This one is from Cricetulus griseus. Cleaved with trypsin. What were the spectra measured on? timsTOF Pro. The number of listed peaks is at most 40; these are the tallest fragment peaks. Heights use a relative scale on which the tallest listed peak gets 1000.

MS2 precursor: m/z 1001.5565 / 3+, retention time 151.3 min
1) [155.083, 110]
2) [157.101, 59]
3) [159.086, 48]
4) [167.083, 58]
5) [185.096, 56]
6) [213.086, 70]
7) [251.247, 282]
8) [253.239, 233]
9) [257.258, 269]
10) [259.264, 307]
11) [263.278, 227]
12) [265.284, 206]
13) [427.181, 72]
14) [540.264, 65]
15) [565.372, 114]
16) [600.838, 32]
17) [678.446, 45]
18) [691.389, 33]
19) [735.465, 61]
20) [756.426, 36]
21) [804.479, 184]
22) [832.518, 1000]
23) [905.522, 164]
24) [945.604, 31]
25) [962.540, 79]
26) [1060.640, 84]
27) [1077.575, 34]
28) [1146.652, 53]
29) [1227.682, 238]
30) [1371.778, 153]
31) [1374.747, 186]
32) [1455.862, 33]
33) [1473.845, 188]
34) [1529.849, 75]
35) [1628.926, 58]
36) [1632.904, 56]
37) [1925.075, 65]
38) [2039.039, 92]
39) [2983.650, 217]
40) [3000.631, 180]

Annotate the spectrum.
int(GP) 155.083
int(PD) 213.086
int(PDVD) 427.181
int(PDVDI) 540.264
y3 565.372
y4 678.446
b4 691.389
y5 735.465
y13-H2O^2 756.426
b5 804.479
y6 832.518
b6 905.522
y7 945.604
b7 962.540
y8 1060.640
b9 1146.652
b10-H2O 1227.682
y11 1371.778
b11 1374.747
y13 1529.849
y14 1628.926

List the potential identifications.
(tmtpro)-IEGSITGPSVEVGTPDVDIPGLGGK(tmtpro)
Match confidence: very strong, 99%
Lower-ranked matches: none close